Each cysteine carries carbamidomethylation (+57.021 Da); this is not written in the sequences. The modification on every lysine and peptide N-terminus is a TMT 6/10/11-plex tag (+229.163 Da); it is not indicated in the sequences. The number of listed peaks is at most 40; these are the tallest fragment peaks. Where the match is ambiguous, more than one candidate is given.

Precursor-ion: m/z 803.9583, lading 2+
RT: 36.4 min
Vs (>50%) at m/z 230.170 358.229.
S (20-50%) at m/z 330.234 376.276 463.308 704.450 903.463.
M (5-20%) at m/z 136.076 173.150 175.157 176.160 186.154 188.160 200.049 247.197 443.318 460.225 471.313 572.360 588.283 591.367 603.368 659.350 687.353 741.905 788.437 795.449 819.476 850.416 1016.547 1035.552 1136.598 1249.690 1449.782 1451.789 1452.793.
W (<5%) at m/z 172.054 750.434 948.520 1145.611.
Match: QLTSEN[Deamidated]LQSK
P(correct): 99%
Calculated mass: 1605.8979 Da
Error: +2.6 ppm
Cleavages seen: 9 of 9
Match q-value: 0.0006
Protein's organism: Mus musculus
Ion assignments: 230.170 tag ion | 330.234 a1+ | 358.229 b1+ | 376.276 y1+ | 443.318 a2+ | 463.308 y2+ | 471.313 b2+ | 572.360 b3+ | 591.367 y3+ | 704.450 y4+ | 788.437 b5+ | 795.449 p-NH3++ | 819.476 y5+ | 903.463 b6+ | 948.520 y6+ | 1016.547 b7+ | 1035.552 y7+ | 1136.598 y8+ | 1249.690 y9+

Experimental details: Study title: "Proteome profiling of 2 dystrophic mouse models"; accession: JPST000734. Taxon: Mus musculus. Conditions of this sample: strain: C57BL/6 background; material: tibialis anterior muscle; health: mixed: healthy and Duchenne muscular dystrophy models; time: 16 weeks of age; multiplexed genotypes: wild type, mdx, mdx52 (3 mice each); fraction: IEF fraction 39. Enzyme used for proteolysis: trypsin. The measurements used Q Exactive as the mass spectrometer and HCD for fragmentation.